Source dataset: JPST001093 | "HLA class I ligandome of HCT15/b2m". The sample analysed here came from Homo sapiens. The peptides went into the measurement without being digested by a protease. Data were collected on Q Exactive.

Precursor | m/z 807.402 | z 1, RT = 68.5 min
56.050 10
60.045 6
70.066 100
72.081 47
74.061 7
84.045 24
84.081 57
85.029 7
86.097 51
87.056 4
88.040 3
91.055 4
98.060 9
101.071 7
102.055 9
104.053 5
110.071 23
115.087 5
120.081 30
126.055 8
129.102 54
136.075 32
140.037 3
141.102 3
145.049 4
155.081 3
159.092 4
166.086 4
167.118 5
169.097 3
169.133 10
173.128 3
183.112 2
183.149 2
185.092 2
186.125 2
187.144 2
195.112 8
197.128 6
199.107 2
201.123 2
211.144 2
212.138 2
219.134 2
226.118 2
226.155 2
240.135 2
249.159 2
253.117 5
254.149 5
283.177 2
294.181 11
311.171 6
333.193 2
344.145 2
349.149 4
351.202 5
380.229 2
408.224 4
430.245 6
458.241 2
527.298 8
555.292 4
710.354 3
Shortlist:
* PPVGGFSF (confidence 99%)
Formula: C40H54N8O10; Explained intensity: 40%; Cleavages seen: 7 of 7; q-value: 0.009; Protein's organism: Homo sapiens; Observed mass: 806.395 Da; Residues the ladder does not order: none
Peak annotations: 166.086 y1, 253.117 y2, 710.354 y7, 195.112 b2, 294.181 b3, 351.202 b4, 408.224 b5, 555.292 b6, 333.193 b4-18, 167.118 a2, 380.229 a5, 527.298 a6, 254.149 PVG internal, 311.171 PVGG internal, 349.149 GGFS internal, 458.241 PVGGF internal, 60.045 immonium S, 70.066 immonium P, 72.081 immonium V, 120.081 immonium F